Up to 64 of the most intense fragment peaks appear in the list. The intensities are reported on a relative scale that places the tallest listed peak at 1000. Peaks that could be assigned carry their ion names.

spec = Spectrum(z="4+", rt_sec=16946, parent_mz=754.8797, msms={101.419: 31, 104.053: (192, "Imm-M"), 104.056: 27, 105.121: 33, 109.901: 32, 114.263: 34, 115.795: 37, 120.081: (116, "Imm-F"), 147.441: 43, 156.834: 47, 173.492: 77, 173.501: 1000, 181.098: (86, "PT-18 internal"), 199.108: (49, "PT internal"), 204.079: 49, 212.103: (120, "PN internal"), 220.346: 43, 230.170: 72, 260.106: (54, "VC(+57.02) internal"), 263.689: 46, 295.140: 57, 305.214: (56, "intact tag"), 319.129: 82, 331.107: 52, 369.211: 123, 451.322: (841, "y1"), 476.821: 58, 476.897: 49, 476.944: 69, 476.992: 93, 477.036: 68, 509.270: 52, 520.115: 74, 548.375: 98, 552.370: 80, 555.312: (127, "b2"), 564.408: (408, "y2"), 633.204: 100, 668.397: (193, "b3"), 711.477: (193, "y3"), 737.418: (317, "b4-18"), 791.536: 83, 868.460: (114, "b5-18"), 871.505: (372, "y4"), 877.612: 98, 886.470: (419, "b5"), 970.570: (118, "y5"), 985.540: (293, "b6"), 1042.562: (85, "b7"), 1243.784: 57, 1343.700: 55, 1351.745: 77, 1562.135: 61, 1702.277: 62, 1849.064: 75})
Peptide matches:
1. (+304.21)-SYLSMVGSC(+57.02)C(+57.02)TSPNPTVC(+57.02)FLK(+304.21), 99%
Modifications: a TMTpro tag on the N-terminus, carbamidomethylation on C9, carbamidomethylation on C10, carbamidomethylation on C18 and a TMTpro tag on K21
Molecular formula: C118[13C]14H212N28[15N]4O39S4
Calculated monoisotopic mass: 3015.4823 Da
Precursor mass error: +2.4 ppm
Explained intensity: 57%
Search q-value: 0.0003
Protein match: Vitamin D-binding protein (GC, Q3MHN5)
Position in protein: 181-201
Species: Bos taurus
Precursor neutral mass: 3015.490 Da
Order taken from the database: S1-Y2, S4-M5, S8-T16

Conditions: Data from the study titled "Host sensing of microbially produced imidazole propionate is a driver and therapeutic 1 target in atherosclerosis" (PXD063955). Organism of origin: Mus musculus. Digest: trypsin. Spectra were acquired by HCD fragmentation; the instrument was Orbitrap Fusion.